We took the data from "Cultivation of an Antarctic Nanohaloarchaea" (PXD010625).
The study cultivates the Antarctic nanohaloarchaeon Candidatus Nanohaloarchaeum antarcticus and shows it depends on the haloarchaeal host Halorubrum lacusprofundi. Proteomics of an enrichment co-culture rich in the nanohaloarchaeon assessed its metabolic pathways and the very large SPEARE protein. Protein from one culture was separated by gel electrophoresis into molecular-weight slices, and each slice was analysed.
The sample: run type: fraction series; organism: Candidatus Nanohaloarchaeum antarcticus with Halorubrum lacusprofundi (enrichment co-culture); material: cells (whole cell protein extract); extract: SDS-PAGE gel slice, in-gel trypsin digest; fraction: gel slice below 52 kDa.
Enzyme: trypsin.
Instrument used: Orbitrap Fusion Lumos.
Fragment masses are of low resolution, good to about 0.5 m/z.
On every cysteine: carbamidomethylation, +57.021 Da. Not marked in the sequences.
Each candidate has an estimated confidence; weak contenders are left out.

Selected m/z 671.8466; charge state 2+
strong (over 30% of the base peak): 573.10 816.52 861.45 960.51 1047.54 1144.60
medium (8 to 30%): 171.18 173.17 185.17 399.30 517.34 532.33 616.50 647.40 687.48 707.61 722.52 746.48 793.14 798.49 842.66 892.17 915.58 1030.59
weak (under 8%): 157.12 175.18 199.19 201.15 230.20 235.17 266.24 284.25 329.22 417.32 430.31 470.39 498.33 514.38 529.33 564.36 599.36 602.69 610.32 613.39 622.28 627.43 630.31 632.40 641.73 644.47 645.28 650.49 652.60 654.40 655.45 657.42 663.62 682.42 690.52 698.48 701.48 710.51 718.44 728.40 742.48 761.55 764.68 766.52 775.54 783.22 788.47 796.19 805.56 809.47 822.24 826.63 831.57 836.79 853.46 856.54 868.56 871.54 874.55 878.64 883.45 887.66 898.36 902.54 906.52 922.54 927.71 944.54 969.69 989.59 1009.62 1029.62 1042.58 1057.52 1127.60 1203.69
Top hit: VVPSVDVDDIER, almost certain, 99%
Modifications: none; Formula: C57H95N15O22; Precursor error: +0.8 ppm; Intensity explained: 48%; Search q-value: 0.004
Fragment assignments: y1-H2O 157.12, a2 171.18, y1 175.18, b2 199.19, y3-H2O 399.30, y3 417.32, y4-H2O 514.38, y4 532.33, y10^2+ 573.10, y5-NH3 630.31, y5 647.40, y6-H2O 728.40, y6 746.48, y7 861.45, y8 960.51, y9-H2O 1029.62, y9-NH3 1030.59, y9 1047.54, y10-NH3 1127.60, y10 1144.60